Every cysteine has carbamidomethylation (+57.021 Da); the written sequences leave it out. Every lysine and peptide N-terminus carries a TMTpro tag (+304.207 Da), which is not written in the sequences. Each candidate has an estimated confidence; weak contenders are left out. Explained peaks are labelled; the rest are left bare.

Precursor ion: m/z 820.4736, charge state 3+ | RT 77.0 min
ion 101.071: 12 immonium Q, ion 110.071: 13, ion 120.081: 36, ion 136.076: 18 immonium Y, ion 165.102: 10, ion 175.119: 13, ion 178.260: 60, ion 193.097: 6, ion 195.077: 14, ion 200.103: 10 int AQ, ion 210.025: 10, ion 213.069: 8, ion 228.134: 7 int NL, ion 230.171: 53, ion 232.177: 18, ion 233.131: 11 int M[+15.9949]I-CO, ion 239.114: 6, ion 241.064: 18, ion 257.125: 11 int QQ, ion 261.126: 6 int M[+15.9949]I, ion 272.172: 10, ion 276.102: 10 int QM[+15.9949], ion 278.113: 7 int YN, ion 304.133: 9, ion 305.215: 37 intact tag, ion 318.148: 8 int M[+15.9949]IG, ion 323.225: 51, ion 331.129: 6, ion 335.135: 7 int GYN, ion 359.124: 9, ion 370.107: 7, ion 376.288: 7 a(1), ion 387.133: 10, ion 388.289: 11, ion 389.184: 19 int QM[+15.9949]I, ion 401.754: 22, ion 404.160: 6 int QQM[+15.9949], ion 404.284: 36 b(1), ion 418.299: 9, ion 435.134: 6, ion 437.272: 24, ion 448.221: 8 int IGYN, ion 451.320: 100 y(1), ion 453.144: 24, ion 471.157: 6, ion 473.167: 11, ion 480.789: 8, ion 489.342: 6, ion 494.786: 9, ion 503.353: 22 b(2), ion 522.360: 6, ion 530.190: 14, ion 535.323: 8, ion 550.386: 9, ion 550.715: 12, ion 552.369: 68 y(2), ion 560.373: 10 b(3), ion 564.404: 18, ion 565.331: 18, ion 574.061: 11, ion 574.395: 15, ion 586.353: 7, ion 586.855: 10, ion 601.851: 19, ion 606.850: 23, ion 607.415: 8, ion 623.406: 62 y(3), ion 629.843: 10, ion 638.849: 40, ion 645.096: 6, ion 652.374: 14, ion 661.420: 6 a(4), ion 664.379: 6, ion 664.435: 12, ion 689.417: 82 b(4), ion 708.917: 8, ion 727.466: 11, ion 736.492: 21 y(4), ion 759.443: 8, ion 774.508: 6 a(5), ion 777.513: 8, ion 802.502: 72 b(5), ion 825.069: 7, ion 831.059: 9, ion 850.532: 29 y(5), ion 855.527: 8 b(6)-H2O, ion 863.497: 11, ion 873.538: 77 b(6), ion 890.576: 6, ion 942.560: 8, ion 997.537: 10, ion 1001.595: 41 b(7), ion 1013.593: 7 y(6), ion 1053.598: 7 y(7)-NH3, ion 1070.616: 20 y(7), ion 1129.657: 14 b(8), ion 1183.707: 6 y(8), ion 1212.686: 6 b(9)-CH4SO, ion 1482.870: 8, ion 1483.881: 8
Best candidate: VVGELAQQM[+15.9949]IGYNLATK
Confidence in the match: 0.90
Runners-up: none close
Elemental formula: C97[13C]14H185N23[15N]4O32S | Calculated mass: 2458.3751 Da | Precursor mass error: +9.7 ppm | Matched intensity: 50% | Cleavages seen: 16 of 16 | From protein: Succinate--CoA ligase [GDP-forming] subunit beta, mitochondrial (Suclg2, Q9Z2I8) | Species: Mus musculus | Observed mass: 2458.399 Da | Residues whose order the peaks leave open: none

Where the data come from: Sample source (organism): Mus musculus. Recorded for this sample: material: heart. The proteins underwent trypsin digestion. MS2 spectra: HCD, acquired on Orbitrap Fusion Lumos.